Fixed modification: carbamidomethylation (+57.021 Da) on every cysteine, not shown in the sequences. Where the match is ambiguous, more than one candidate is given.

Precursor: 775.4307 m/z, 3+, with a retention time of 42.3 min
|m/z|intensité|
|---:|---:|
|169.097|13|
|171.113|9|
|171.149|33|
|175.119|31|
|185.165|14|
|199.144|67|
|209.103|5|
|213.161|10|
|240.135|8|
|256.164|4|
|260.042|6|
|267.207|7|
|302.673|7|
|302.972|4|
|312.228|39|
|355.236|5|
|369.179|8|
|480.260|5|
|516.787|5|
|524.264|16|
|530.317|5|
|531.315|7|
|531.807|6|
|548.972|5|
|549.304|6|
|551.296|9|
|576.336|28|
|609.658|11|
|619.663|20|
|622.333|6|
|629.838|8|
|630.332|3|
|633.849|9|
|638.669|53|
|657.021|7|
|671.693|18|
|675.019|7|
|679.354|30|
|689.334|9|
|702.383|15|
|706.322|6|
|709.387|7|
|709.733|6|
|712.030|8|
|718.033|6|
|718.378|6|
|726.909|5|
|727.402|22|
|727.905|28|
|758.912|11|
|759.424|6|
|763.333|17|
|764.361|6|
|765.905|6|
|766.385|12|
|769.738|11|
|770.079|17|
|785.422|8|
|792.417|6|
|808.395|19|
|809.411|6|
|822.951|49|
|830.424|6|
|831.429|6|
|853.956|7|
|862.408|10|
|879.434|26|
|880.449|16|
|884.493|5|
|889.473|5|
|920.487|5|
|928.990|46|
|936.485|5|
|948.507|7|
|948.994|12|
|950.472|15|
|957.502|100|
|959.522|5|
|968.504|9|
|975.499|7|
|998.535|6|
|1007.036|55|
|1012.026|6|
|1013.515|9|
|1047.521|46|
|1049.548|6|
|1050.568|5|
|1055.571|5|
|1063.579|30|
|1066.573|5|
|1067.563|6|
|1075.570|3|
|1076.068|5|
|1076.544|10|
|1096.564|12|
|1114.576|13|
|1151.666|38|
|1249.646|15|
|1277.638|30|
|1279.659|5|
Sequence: VVIVGPDGALHDGPQTVLGRPAR [high, 99%]
Chemical formula: C102H170N32O30; Monoisotopic mass: 2323.2761 Da; Precursor error: -2.5 ppm; Intensity explained: 44%; Cleavages seen: 9 of 22; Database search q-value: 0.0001; Source protein: Bacterial proteasome activator (FRAAL6599, Q0RBG4); Location: 9-31; Measured neutral mass: 2323.270 Da; Order not fixed by the main ion series: P6-D7, G8-L10, G13-A22
Peak annotations:
mz,ion
175.119,y1+ +R
1151.666,y11+
576.336,y11++
633.849,y12++ +D
702.383,y13++ +H
822.951,y16++ +GAL
928.990,y18++ +PD
957.502,y19++ +G
1007.036,y20++ +V
671.693,y20+++
1063.579,y21++ +I
709.387,y21+++
199.144,b2+ +VV
312.228,b3+ +I
948.994,y19-NH3++
171.149,a2+
169.097,int(PA)
171.113,int(LG)
185.165,int(VI-CO)
213.161,int(VI)
369.179,int(VGPD)

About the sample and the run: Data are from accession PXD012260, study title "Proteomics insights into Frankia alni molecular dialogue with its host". Material from Frankia alni ACN14a was analysed. Sample details: strain: ACN14a. Proteolysis: trypsin. Instrument of acquisition: Q Exactive.